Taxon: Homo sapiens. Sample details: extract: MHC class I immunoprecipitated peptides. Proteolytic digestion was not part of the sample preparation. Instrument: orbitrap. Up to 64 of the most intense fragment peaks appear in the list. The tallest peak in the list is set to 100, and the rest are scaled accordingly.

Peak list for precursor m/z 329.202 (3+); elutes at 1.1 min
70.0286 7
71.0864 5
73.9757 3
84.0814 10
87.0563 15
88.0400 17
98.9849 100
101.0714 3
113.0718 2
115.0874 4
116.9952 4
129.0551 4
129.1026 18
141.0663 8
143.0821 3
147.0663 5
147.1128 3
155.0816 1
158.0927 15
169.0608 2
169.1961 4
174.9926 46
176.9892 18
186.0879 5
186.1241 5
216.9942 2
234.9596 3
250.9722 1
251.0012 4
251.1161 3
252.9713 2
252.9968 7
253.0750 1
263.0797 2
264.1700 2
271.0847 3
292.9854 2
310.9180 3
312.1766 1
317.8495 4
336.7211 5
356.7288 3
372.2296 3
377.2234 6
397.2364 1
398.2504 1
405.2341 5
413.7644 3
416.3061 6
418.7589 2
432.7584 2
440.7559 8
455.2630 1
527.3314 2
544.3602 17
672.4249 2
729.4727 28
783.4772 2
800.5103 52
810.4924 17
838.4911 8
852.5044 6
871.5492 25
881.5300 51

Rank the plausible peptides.
NAAGKQLRK
How sure: secure, 99%
Not ruled out: none

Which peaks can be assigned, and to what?
84.0814 = immonium K-NH3, 87.0563 = a1, 101.0714 = immonium Q, 129.1026 = y1-H2O, 147.1128 = y1, 158.0927 = a2, 169.0608 = b2-NH3, 186.0879 = b2, 264.1700 = y4-NH3 2+, 356.7288 = y6-NH3 2+, 398.2504 = int QLR, 416.3061 = y3, 527.3314 = y4-NH3, 544.3602 = y4, 729.4727 = y6, 783.4772 = y7-NH3, 800.5103 = y7, 871.5492 = y8

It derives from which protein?
SERPINE1 mRNA-binding protein 1 (SERBP1, Q8NC51), residues 64 to 72.

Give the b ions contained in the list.
b2.

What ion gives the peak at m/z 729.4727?
The ion at m/z 729.4727 is y6, corresponding to the last 6 residues (GKQLRK), charge 1+.

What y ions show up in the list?
y1, y3, y4, y6, y7 and y8.